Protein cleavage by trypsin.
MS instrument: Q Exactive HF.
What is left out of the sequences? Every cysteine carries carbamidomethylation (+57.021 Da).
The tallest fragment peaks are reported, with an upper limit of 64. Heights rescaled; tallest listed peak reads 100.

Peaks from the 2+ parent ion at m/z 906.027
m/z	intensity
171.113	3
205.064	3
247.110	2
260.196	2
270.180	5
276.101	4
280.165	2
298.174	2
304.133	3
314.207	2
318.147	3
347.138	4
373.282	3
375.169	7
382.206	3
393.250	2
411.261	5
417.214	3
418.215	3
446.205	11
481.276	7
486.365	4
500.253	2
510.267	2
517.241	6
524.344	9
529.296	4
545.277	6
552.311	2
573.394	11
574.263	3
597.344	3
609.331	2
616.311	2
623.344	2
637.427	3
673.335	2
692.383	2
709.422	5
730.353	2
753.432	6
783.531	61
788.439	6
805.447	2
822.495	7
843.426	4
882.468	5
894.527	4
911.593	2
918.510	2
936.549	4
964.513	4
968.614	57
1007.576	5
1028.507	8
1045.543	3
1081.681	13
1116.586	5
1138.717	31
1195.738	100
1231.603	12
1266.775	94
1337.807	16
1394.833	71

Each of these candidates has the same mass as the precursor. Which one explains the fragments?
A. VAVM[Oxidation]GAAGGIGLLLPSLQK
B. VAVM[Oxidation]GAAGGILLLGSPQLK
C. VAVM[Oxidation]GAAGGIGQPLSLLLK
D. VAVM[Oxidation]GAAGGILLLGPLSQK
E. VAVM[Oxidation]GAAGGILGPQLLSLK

Chosen: C (VAVM[Oxidation]GAAGGIGQPLSLLLK).

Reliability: confident, 99%
Explained peaks: 1195.738 [y12] | 1266.775 [y13] | 1394.833 [y15] | 783.531 [y7] | 968.614 [y9] | 1138.717 [y11] | 1337.807 [y14] | 1081.681 [y10] | 573.394 [y5] | 524.344 [internal-PLSLL] | 1028.507 [b12] | 481.276 [b6-CH4SO] | 375.169 [internal-AVM[Oxidation]G] | 545.277 [b6] | 270.180 [b3] | 411.261 [internal-PLSL] | 964.513 [b12-CH4SO] | 276.101 [internal-M[Oxidation]GA] | 843.426 [b10] | 486.365 [y4] | 347.138 [internal-M[Oxidation]GAA] | 637.427 [internal-PLSLLL] | 373.282 [y3] | 417.214 [b4] | 304.133 [internal-VM[Oxidation]G] | 205.064 [internal-M[Oxidation]G] | 318.147 [internal-AVM[Oxidation]] | 171.113 [b2] | 730.353 [b9] | 247.110 [internal-VM[Oxidation]] | 552.311 [b7-CH4SO] | 280.165 [internal-PLS-H2O] | 298.174 [internal-PLS] | 616.311 [b7] | 609.331 [b8-CH4SO] | 911.593 [y8] | 260.196 [y2] | 673.335 [b8] | 314.207 [internal-LSL]